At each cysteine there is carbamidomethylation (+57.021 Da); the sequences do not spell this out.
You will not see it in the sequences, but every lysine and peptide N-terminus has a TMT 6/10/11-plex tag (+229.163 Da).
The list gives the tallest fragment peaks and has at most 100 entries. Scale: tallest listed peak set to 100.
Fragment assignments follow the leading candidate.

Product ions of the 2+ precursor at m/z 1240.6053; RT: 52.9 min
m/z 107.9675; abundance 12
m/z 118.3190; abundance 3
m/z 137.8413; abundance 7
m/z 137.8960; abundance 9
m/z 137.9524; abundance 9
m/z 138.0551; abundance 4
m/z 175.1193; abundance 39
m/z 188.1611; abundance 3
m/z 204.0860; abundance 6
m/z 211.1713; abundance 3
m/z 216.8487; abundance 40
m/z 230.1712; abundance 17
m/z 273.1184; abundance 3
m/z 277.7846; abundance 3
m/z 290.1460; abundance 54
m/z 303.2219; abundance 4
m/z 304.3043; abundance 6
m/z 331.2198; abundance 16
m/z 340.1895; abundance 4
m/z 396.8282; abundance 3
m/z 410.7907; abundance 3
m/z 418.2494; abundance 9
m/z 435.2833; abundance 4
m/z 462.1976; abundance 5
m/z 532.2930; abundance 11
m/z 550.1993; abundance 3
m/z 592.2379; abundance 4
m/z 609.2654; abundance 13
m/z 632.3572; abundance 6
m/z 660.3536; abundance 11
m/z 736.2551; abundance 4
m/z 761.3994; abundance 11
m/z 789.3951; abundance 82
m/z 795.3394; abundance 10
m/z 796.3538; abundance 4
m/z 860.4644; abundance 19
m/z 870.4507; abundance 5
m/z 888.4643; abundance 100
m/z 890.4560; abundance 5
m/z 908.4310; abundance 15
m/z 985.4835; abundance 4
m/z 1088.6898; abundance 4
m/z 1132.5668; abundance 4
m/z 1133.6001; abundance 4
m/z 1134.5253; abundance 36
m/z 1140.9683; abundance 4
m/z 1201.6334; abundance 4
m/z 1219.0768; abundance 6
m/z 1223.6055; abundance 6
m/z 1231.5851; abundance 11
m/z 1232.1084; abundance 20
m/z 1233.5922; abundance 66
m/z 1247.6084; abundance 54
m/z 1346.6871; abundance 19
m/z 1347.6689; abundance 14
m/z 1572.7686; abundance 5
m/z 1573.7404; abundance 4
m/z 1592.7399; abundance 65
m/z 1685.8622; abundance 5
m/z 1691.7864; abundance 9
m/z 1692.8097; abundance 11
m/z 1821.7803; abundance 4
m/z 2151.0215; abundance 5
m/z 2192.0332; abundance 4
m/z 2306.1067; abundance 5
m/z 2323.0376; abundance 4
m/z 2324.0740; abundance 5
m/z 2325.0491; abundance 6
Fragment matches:
mz,ion
175.1193,y(1)
290.1460,y(2)
462.1976,y(4)
609.2654,y(5)
795.3394,y(6)
908.4310,y(7)
1134.5253,y(9)
1233.5922,y(10)
1592.7399,y(13)
1691.7864,y(14)
331.2198,b(1)
418.2494,b(2)
532.2930,b(3)
660.3536,b(4)
789.3951,b(5)
888.4643,b(6)
1132.5668,b(8)
1247.6084,b(9)
1346.6871,b(10)
1572.7686,b(12)
1685.8622,b(13)
2306.1067,b(18)
273.1184,y(2)-NH3
592.2379,y(5)-NH3
870.4507,b(6)-H2O
303.2219,a(1)
632.3572,a(4)
761.3994,a(5)
860.4644,a(6)
1231.5851,p-H2O 2+
1232.1084,p-NH3 2+
340.1895,int PEL
230.1712,intact tag
Proposed sequence: TSNQEVPFDVPELWFGDDR [99%]
Modifications: only the fixed ones; Error: +4.1 ppm; Intensity explained: 77%; Bond coverage: 15 of 18; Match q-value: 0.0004; Neutral mass: 2479.196 Da

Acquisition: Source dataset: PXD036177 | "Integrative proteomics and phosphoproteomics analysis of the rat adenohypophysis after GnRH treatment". Species: Rattus norvegicus. Recorded for this sample: material: adenohypophysis; multiplexed conditions: negative control and GnRH (gonadorelin) treated. The digest was prepared with trypsin. Data were collected with HCD fragmentation on Q Exactive HF.